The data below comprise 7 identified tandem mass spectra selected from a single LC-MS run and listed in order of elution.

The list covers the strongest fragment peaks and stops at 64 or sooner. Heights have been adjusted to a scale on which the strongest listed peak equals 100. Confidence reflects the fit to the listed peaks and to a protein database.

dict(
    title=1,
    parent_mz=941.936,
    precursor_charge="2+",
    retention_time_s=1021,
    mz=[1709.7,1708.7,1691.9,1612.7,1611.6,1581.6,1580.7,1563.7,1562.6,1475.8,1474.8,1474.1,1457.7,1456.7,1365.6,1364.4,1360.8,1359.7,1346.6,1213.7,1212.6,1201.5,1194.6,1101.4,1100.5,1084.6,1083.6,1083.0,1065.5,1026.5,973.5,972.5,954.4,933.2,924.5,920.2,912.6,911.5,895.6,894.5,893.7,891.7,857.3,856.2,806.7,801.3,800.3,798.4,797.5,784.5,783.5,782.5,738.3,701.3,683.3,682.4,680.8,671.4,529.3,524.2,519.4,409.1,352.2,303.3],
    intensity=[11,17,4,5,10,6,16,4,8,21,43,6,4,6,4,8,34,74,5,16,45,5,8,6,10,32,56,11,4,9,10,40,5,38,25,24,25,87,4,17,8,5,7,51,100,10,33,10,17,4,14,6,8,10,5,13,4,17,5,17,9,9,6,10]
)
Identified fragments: 303.3 (y2+ +KR); 519.4 (y4+ +SE); 682.4 (y5+ +Y); 783.5 (y6+ +T); 911.5 (y7+ +Q); 1026.5 (y8+ +D); 1083.6 (y9+ +G); 1212.6 (y10+ +E); 1359.7 (y11+ +F); 1474.8 (y12+ +D); 1611.6 (y13+ +H); 806.7 (y13++); 856.2 (y14++ +V); 891.7 (y15++ +A); 409.1 (b4+); 524.2 (b5+ +D); 671.4 (b6+ +F); 800.3 (b7+ +E); 972.5 (b9+ +GD); 1100.5 (b10+ +Q); 1201.5 (b11+ +T); 1580.7 (b14+ +YSE); 1708.7 (b15+ +K); 894.5 (y7-NH3+); 1065.5 (y9-H2O+); 1194.6 (y10-H2O+); 1456.7 (y12-H2O+); 797.5 (y13-H2O++); 782.5 (b7-H2O+); 954.4 (b9-H2O+); 1346.6 (b12-H2O+); 1562.6 (b14-H2O+); 1691.9 (b15-NH3+); 933.2 (prec-H2O++); 683.3 (y5+ isotope); 784.5 (y6+ isotope); 801.3 (b7+ isotope); 895.6 (y7-NH3+ isotope); 912.6 (y7+ isotope); 973.5 (b9+ isotope); 1084.6 (y9+ isotope); 1101.4 (b10+ isotope); 1213.7 (y10+ isotope); 1360.8 (y11+ isotope); 1475.8 (y12+ isotope); 1581.6 (b14+ isotope); 1612.7 (y13+ isotope); 1709.7 (b15+ isotope)
Match: TAVHDFEGDQTYSEKR (prob. 99%)
Modified residues: none | Molecular formula: C80H119N23O30 | Source protein: Putative cysteine protease YraA (yraA, A0A136WDE8) | Neutral mass: 1881.857 Da | Stretches of unproven order: S13-E14

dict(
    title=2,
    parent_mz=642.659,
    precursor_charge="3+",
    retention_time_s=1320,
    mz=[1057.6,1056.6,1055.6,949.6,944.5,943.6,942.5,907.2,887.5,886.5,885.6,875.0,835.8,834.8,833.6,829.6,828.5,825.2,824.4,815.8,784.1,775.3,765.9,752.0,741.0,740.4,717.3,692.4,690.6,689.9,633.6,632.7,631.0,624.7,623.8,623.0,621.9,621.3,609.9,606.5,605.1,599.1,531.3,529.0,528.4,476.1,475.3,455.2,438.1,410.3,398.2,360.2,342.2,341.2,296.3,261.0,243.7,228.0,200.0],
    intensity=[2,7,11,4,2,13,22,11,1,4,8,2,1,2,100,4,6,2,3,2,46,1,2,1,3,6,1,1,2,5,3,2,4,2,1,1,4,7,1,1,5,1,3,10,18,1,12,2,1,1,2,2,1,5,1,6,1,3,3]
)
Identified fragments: 949.6 (y8+); 475.3 (y8++); 689.9 (y13++); 740.4 (y14++ +T); 784.1 (y15++ +S); 833.6 (y16++ +V); 907.2 (y17++ +M(ox)); 261.0 (b2+ +IM(ox)); 360.2 (b3+ +V)
Match: IM(ox)VSTVASGDTRPYVGEK (prob. 90%)
Modified residues: oxidation on M2 | Molecular formula: C82H136N22O29S | Source protein: Tm-1-like ATP-binding domain-containing protein (ACWI_08340, A0A1F2PK02) | Neutral mass: 1924.955 Da | Stretches of unproven order: V6-D10, T11-K18

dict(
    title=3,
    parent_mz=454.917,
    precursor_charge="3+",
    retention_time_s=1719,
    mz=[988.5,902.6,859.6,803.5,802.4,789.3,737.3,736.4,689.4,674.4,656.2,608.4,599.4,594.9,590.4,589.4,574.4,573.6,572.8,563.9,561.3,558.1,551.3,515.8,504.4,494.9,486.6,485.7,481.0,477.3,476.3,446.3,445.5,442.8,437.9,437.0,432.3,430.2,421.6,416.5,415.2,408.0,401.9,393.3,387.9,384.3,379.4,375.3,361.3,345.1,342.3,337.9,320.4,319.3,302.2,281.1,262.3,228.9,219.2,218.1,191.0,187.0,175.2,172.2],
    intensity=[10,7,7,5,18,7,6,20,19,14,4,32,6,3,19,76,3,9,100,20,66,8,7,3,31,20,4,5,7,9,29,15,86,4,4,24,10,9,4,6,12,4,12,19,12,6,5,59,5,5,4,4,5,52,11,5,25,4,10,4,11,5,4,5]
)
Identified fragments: 175.2 (y1+ +R); 262.3 (y2+ +S); 375.3 (y3+ +I); 504.4 (y4+ +E); 561.3 (y5+ +G); 674.4 (y6+ +L); 337.9 (y6++); 789.3 (y7+ +D); 902.6 (y8+ +L); 515.8 (y9++ +K); 572.8 (y10++ +N); 608.4 (y11++ +A); 219.2 (b2+ +FA); 689.4 (b6+); 802.4 (b7+ +L); 401.9 (b7++); 859.6 (b8+ +G); 430.2 (b8++); 988.5 (b9+ +E); 494.9 (b9++); 551.3 (b10++ +I); 594.9 (b11++ +S); 563.9 (y10-H2O++); 803.5 (b7+ isotope)
Match: FANKLDLGEISR (prob. 99%)
Modified residues: none | Molecular formula: C60H99N17O19 | Neutral mass: 1361.729 Da | Stretches of unproven order: none

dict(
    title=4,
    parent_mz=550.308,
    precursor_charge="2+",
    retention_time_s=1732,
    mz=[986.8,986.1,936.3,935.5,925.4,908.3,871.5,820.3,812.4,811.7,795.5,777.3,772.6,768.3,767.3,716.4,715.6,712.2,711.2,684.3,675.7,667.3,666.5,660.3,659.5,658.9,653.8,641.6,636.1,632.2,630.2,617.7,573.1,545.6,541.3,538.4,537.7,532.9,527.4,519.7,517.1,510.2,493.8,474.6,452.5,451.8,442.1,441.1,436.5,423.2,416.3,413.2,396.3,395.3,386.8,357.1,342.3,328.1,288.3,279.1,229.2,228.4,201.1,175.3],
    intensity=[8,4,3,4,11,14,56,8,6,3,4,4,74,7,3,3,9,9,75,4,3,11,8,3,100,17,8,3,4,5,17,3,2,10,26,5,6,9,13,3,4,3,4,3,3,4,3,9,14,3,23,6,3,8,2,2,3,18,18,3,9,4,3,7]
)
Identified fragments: 175.3 (y1+ +R); 288.3 (y2+ +I); 416.3 (y3+ +Q); 545.6 (y4+ +E); 659.5 (y5+ +N); 772.6 (y6+ +L); 871.5 (y7+ +V); 436.5 (y7++); 229.2 (b2+ +ID); 328.1 (b3+ +V); 441.1 (b4+ +L); 684.3 (b6+ +NE); 812.4 (b7+ +Q); 925.4 (b8+ +I); 423.2 (b4-H2O+); 538.4 (b5-NH3+); 667.3 (b6-NH3+); 795.5 (b7-NH3+); 201.1 (a2+); 527.4 (y4-H2O+ or a5+); 541.3 (prec-H2O++); 442.1 (b4+ isotope); 660.3 (y5+ isotope)
Match: IDVLNEQIR (prob. 99%)
Modified residues: none | Molecular formula: C47H82N14O16 | Source protein: Methyl-accepting chemotaxis protein 4 (mcp4_1, A0A136WIZ1) | Neutral mass: 1098.601 Da | Stretches of unproven order: I1-D2

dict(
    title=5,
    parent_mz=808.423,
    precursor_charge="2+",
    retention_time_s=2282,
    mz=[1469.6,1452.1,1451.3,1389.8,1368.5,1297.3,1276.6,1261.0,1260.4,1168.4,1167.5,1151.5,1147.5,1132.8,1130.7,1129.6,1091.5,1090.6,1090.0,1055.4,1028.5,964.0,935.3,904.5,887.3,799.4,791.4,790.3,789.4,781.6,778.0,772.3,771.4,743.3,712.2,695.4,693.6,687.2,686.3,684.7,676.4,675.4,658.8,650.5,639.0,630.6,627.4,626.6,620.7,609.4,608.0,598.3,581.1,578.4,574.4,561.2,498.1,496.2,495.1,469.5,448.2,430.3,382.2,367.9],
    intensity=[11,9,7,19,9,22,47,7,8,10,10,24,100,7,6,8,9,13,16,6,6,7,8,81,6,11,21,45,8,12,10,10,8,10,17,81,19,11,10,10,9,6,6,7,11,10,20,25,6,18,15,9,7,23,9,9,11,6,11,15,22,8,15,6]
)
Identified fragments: 448.2 (y4+); 561.2 (y5+ +I); 676.4 (y6+ +D); 790.3 (y7+ +N); 904.5 (y8+ +N); 1090.6 (y9+ +W); 1147.5 (y10+ +G); 574.4 (y10++); 1276.6 (y11+ +E); 639.0 (y11++); 1389.8 (y12+ +L); 695.4 (y12++); 469.5 (b4+); 712.2 (b6+ +GW); 1055.4 (b9+ +NND); 1368.5 (b12+ +IEA); 1469.6 (b13+ +T); 430.3 (y4-H2O+); 887.3 (y8-NH3+); 1129.6 (y10-H2O+); 1151.5 (b10-NH3+); 799.4 (prec-H2O++); 791.4 (y7+ isotope); 1091.5 (y9+ isotope); 1130.7 (y10-H2O+ isotope)
Match: ILLEGWNNDIEATK (prob. 99%)
Modified residues: none | Molecular formula: C72H114N18O24 | Source protein: 3-phosphoshikimate 1-carboxyvinyltransferase (aroA, A0A136WFS5) | Neutral mass: 1614.831 Da | Stretches of unproven order: E11-A12

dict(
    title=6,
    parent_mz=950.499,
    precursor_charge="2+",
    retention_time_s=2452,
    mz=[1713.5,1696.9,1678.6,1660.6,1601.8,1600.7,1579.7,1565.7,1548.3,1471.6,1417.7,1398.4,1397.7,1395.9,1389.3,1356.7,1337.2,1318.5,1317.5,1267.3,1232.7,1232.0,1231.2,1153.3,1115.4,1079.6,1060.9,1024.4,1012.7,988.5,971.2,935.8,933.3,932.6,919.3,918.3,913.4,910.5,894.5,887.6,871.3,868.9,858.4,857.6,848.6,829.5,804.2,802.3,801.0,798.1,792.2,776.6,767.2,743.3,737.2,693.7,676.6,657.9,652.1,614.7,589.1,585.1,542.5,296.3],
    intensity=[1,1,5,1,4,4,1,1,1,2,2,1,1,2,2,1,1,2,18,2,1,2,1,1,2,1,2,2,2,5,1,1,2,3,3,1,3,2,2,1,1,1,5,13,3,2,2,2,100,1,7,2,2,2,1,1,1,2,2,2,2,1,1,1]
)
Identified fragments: 858.4 (y8+); 1115.4 (y10+ +QE); 1317.5 (y12+ +SD); 1600.7 (y15+ +PSV); 801.0 (y15++); 857.6 (y16++ +I); 913.4 (b9+); 848.6 (y16-H2O++); 1024.4 (b10-H2O+); 1678.6 (b16-H2O+); 1318.5 (y12+ isotope); 1601.8 (y15+ isotope)
Match: VSIPSVSDQEEALDLIGK (prob. 90%)
Modified residues: none | Molecular formula: C82H138N20O31 | Source protein: Protein translocase subunit SecD (secD, A0ABY6HA86) | Neutral mass: 1898.983 Da | Stretches of unproven order: V1-S2, P4-V6, S7-D8, E11-K18

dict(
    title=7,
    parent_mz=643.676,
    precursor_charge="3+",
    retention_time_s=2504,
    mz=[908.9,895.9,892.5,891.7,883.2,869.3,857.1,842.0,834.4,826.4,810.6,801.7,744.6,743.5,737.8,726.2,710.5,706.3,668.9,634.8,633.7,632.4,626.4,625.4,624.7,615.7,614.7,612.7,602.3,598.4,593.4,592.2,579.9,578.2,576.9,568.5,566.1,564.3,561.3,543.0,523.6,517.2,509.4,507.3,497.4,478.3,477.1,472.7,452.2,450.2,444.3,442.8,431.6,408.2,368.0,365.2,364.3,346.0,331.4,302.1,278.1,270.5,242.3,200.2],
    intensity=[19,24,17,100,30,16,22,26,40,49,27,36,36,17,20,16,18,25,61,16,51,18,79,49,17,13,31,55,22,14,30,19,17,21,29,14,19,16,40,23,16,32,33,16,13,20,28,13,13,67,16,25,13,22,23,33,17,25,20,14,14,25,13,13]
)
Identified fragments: 278.1 (y2+ +MK); 593.4 (y5+ +DEA); 706.3 (y6+ +I); 834.4 (y8+ +GA); 517.2 (y10++ +AQ); 602.3 (y12++ +GI); 576.9 (b13++); 612.7 (b14++ +A); 668.9 (b15++ +I); 826.4 (b18++ +DEA); 891.7 (b19++ +M)
Match: IGIGAQSVGIAQGAIDEAMK (prob. 90%)
Modified residues: none | Molecular formula: C82H141N23O28S | Source protein: Acyl-CoA dehydrogenase (acdA_1, A0A136WBL6) | Neutral mass: 1928.006 Da | Stretches of unproven order: I1-V8, G9-I10, A11-Q12, D16-A18

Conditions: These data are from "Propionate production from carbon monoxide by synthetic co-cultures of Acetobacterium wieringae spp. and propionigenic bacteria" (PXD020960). The study's record names Acetobacterium wieringae and Anaerotignum neopropionicum DSM 3847. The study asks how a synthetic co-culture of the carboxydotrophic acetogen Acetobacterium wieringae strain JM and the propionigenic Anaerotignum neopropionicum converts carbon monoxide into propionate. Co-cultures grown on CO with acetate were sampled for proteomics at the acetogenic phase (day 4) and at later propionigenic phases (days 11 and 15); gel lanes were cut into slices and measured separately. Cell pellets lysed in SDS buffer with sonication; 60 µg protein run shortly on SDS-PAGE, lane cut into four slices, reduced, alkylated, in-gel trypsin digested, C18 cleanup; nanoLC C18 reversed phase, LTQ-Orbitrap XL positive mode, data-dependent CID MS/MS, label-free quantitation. Conditions of this sample: strain: Acetobacterium wieringae strain JM + Anaerotignum neopropionicum DSM 3847; material: cell pellet; treatment: carbon monoxide with 20 mM acetate; medium: basal medium with 1 mM formate, 0.1 g/L yeast extract, 20 mM acetate, CO/N2/CO2 (50:30:20) headspace; time: day 15; extract: SDS lysate, in-gel trypsin digest; fraction: gel slice 2. Proteins were digested with trypsin. MS2 fragmentation method: CID. Low-resolution MS/MS; allow 0.5 m/z on fragment masses.